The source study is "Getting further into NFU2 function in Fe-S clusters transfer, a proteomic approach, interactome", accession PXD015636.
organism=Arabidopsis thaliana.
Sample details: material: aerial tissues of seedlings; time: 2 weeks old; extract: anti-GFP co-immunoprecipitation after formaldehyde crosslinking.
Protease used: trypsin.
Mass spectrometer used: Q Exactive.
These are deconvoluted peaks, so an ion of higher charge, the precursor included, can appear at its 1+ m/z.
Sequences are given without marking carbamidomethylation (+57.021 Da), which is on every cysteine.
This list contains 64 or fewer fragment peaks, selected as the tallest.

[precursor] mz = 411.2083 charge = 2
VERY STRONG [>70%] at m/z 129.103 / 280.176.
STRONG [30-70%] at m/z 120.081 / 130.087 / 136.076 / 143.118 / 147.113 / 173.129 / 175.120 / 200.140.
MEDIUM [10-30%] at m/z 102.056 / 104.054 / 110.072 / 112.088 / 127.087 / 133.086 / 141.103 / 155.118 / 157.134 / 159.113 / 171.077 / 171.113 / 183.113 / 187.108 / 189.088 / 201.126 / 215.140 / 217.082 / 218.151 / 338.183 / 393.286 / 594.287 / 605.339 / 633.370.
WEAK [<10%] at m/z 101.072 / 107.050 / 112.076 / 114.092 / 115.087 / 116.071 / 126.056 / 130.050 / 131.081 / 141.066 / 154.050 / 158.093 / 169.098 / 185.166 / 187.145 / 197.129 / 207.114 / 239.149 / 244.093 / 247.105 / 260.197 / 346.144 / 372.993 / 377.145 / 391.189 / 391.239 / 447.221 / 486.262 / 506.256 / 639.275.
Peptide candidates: {"NIFNDAK": 0.80, "SIDDMIK": 0.05}
The fragments do not clearly separate these candidates.
Peak labels (top candidate):
| m/z | ion |
|---|---|
| 147.113 | y1 |
| 218.151 | y2 |
| 447.221 | y4 |
| 594.287 | y5 |
| 129.103 | y1-H2O |
| 130.087 | y1-NH3 |
| 201.126 | y2-NH3 |
| 200.140 | a2 |
| 377.145 | internal-FND |
| 120.081 | F immonium |